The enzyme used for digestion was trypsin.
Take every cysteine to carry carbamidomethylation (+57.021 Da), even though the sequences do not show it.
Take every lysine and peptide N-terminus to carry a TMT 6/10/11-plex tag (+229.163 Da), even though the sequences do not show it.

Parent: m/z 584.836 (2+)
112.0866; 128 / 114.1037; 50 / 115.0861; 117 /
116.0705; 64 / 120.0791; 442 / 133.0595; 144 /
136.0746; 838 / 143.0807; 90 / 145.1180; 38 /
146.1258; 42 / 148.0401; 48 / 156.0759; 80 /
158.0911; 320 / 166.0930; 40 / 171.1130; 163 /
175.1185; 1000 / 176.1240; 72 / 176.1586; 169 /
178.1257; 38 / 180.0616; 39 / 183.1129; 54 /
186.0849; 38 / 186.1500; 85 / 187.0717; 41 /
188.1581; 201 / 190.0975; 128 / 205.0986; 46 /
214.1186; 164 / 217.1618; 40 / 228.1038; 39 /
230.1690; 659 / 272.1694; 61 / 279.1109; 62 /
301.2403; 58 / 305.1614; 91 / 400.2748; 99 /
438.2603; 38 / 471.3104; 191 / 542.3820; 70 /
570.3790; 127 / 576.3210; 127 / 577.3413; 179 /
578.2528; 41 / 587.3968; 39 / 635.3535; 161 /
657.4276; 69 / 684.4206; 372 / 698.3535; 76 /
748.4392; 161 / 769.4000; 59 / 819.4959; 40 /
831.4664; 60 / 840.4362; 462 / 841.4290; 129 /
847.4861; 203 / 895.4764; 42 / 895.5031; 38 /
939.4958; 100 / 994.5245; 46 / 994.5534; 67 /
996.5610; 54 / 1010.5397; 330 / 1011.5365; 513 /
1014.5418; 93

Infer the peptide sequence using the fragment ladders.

The neutral mass of the precursor (m/z 584.836, 2+) is 1167.657 Da.

With water plus a proton (19.018) as the starting point, the y ladder from the C-terminus reads:
y1 175.1185: +156.1007 = R
y(n) 698.3535: +523.2350 = an unread stretch
y(n) 769.4000: +71.0465 = A
y(n) 840.4362: +71.0362 = A
Intact peptide (MH+) less the final y ion: 328.23 = V with the terminal +229.16

In the b series, reading runs from the N-terminus and begins at a proton (1.007):
b2 400.2748: +399.2675 = a gap (could be A + V, or G + L/I, after taking off the terminal +229.16, in either order)
b3 471.3104: +71.0356 = A
b4 570.3790: +99.0686 = V
b5 684.4206: +114.0416 = N
b6 847.4861: +163.0655 = Y
b7 994.5534: +147.0673 = F
Going from the last b ion to the whole peptide (MH+ minus water): 156.10 = R

Record: peptide VAAVNYFR, matched; mass 1167.660 Da, calculated.

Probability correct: 99%
Labelled peaks:
- 175.12: y_1
- 698.35: y_5
- 769.40: y_6
- 840.44: y_7
- 400.27: b_2
- 471.31: b_3
- 570.38: b_4
- 684.42: b_5
- 847.49: b_6
- 994.55: b_7
- 158.09: y_1-NH3
- 305.16: y_2-NH3
- 301.24: a_1
- 542.38: a_4
- 819.50: a_6
- 576.32: parent-NH3 2+
- 115.09: int AA-CO
- 143.08: int AA
- 171.11: int AV
- 214.12: int VN
- 112.09: imm. R-NH3
- 120.08: imm. F
- 136.07: imm. Y
- 230.17: cleaved tag
- 176.12: y_1 isotope